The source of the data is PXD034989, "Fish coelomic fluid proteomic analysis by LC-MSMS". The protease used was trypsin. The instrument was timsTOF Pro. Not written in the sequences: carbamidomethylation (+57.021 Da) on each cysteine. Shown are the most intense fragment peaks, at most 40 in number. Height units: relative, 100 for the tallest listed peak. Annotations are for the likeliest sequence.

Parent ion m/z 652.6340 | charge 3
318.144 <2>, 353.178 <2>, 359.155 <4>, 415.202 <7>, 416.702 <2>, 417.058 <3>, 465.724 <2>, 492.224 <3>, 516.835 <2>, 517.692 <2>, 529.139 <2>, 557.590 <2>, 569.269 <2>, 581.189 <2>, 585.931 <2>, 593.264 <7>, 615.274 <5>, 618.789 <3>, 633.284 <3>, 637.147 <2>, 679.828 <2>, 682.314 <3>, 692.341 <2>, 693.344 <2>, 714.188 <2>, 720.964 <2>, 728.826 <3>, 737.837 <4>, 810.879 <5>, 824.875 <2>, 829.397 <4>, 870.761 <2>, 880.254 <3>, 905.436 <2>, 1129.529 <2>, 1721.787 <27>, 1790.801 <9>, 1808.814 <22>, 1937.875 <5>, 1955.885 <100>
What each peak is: 492.224 [y4+]; 593.264 [y5+]; 692.341 [y6+]; 829.397 [y7+]; 415.202 [y7++]; 465.724 [y8++]; 679.828 [y12++]; 810.879 [y14++]; 1721.787 [y15+]; 1808.814 [y16+]; 682.314 [b12++]; 728.826 [y13-NH3++]; 1790.801 [y16-H2O+]; 318.144 [b3-H2O+]; 1955.885 [parent+]; 359.155 [int(DKD)]
Candidate peptides: {"FSTFDKDQGTHVTNCAK": 0.99}
PTMs: only the fixed ones; Calculated mass: 1954.8843 Da; Neutral mass: 1954.880 Da; Order not shown by the fragments: F4-D5, K6-G9, N14-K17